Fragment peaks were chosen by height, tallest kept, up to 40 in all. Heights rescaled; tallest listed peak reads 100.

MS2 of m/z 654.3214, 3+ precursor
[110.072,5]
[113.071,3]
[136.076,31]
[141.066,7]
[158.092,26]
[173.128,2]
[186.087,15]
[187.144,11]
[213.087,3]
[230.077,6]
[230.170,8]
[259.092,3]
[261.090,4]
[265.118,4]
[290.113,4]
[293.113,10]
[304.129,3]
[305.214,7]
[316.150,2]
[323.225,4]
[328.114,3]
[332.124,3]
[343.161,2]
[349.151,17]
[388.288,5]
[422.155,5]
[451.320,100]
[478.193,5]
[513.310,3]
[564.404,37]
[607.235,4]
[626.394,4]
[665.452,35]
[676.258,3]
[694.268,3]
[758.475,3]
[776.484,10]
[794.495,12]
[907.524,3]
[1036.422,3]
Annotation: 451.320 (y1+), 564.404 (y2+), 665.452 (y3+), 794.495 (y4+), 186.087 (b2+), 349.151 (b3+), 478.193 (b4+), 607.235 (b5+), 694.268 (b6+), 1036.422 (b9+), 776.484 (y4-H2O+), 907.524 (y5-H2O+), 332.124 (b3-NH3+), 676.258 (b6-H2O+), 158.092 (a2+), 230.077 (int DN), 259.092 (int EE), 261.090 (int ME), 265.118 (int YE-CO), 293.113 (int YE), 316.150 (int SLD), 343.161 (int LDN), 422.155 (int YEE), 136.076 (imm(Y)), 305.214 (whole tag)
Peptide: NAYEESLDNMETLK(+304.21)
Estimated confidence: 99%
Alternative assignments: none
Elemental formula: C77[13C]7H134N18[15N]2O31S; Calculated monoisotopic mass: 1959.9420 Da; Bonds covered: 10 of 13; Protein's organism: Python bivittatus; Residues the ladder does not order: N1-A2, L7-N9

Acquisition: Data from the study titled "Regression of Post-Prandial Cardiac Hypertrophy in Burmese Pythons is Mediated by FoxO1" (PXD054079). The biological material was derived from Python bivittatus. Sample details: material: heart ventricle tissue; mixed: pooled feeding timepoints (TMT multiplex). Digestion protease: trypsin. Mass spectrometer used: Q Exactive HF-X. The software merged each recognised isotope cluster into one peak at charge 1.